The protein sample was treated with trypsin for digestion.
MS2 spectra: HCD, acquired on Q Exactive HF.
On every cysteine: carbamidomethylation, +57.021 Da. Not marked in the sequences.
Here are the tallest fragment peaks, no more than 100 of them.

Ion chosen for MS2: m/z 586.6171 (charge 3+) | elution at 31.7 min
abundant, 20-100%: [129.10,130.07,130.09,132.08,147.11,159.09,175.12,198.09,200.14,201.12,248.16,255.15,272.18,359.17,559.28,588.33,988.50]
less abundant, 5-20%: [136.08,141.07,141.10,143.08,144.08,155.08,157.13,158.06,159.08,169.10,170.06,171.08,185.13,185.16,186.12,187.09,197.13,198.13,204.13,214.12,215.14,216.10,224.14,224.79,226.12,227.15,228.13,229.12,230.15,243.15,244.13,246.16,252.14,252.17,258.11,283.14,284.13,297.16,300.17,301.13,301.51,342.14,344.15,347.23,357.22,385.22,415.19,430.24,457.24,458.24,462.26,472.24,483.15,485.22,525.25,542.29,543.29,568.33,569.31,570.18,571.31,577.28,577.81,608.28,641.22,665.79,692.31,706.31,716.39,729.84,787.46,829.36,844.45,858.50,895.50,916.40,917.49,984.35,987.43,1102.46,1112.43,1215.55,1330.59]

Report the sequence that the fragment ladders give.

The precursor is at m/z 586.6171, its charge is 3+, and its neutral mass is 1756.829 Da.

y series read C-terminus first; origin at water plus a proton (19.018):
y1 147.11: +128.09 = K
y2 248.16: +101.05 = T
y3 347.23: +99.07 = V
y4 462.26: +115.03 = D
y5 577.28: +115.02 = D
y6 692.31: +115.03 = D
y7 829.36: +137.05 = H
y8 916.40: +87.04 = S
y9 987.43: +71.03 = A
y10 1102.46: +115.03 = D
y11 1215.55: +113.09 = L/I
y12 1330.59: +115.04 = D
What remains between the final y ion and the whole peptide (MH+)? 427.25 = a gap (residues unknown)

Take a proton (1.007) as the start and read the b series from the N-terminus:
b2 300.17: +299.16 = maybe L/I + W; order not shown
b4 543.29: +243.12 = maybe D + K, or G + W, or R + S; order not shown

b 300.17 plus y 1330.59 differs from the neutral mass plus two protons by 128.08 = K

What the steps support is (299.16 Da)KDLDASHDDDVTK; they leave the rest open. L is written for L/I.

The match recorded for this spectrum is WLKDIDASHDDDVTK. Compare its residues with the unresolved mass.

WL weighs 299.163, for the gap of 299.16.
The peptide's calculated mass is 1756.827 Da.

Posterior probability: 99%
Peak annotations: y1 147.11 | y2 248.16 | y3 347.23 | y4 462.26 | y5 577.28 | y6 692.31 | y7 829.36 | y7++ 415.19 | y8 916.40 | y9 987.43 | y10 1102.46 | y11 1215.55 | y11++ 608.28 | y12 1330.59 | y12++ 665.79 | y13++ 729.84 | b2 300.17 | b4 543.29 | b12++ 706.31 | y1-H2O 129.10 | y1-NH3 130.09 | y2-H2O 230.15 | y5-H2O 559.28 | y9-H2O++ 485.22 | b9-NH3++ 525.25 | a2 272.18 | int. DID 344.15 | int. KDID 472.24 | int. HDDD 483.15 | W immonium 159.09